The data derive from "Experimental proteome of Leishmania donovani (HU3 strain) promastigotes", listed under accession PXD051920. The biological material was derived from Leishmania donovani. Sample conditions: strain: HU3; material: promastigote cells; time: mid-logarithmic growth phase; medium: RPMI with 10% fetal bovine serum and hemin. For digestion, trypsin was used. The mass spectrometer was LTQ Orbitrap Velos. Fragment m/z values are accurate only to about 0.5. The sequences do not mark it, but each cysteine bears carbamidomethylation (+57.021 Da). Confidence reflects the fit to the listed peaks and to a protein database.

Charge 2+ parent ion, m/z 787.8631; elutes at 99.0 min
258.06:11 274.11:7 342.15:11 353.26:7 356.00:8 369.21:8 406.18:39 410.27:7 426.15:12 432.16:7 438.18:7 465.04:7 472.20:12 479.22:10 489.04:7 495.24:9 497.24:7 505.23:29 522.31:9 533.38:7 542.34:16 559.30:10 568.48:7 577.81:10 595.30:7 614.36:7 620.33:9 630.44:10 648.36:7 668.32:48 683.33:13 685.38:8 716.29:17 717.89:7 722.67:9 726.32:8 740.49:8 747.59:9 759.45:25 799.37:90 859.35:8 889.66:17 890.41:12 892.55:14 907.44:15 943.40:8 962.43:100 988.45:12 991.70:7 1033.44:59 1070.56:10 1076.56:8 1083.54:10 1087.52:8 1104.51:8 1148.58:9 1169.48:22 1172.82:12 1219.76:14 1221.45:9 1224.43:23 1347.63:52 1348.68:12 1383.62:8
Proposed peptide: VQQDAAYMYVCAR
How sure: very strong, 99%
Lower-ranked matches: none
Mods: only the fixed ones
Error: +6.3 ppm
Share of listed intensity explained: 53%
Cleavages seen: 8 of 12
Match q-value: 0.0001
Measured neutral mass: 1573.712 Da
Residues whose order the peaks leave open: V1-Q2, Q3-D4, C11-R13
Ions assigned:
258.06 11 ?
274.11 7 ?
342.15 11 ?
353.26 7 ?
356.00 8 ?
369.21 8 ?
406.18 39 y3
410.27 7 ?
426.15 12 ?
432.16 7 ?
438.18 7 ?
465.04 7 ?
472.20 12 ?
479.22 10 ?
489.04 7 ?
495.24 9 ?
497.24 7 ?
505.23 29 y4
522.31 9 ?
533.38 7 ?
542.34 16 b5
559.30 10 ?
568.48 7 ?
577.81 10 ?
595.30 7 b6-18
614.36 7 ?
620.33 9 ?
630.44 10 ?
648.36 7 ?
668.32 48 y5
683.33 13 ?
685.38 8 ?
716.29 17 ?
717.89 7 ?
722.67 9 ?
726.32 8 ?
740.49 8 ?
747.59 9 ?
759.45 25 ?
799.37 90 y6
859.35 8 ?
889.66 17 ?
890.41 12 b8-17
892.55 14 ?
907.44 15 b8
943.40 8 ?
962.43 100 y7
988.45 12 ?
991.70 7 ?
1033.44 59 y8
1070.56 10 b9
1076.56 8 ?
1083.54 10 ?
1087.52 8 y9-17
1104.51 8 y9
1148.58 9 ?
1169.48 22 b10
1172.82 12 ?
1219.76 14 ?
1221.45 9 ?
1224.43 23 ?
1347.63 52 y11
1348.68 12 y11 isotope
1383.62 8 b12-17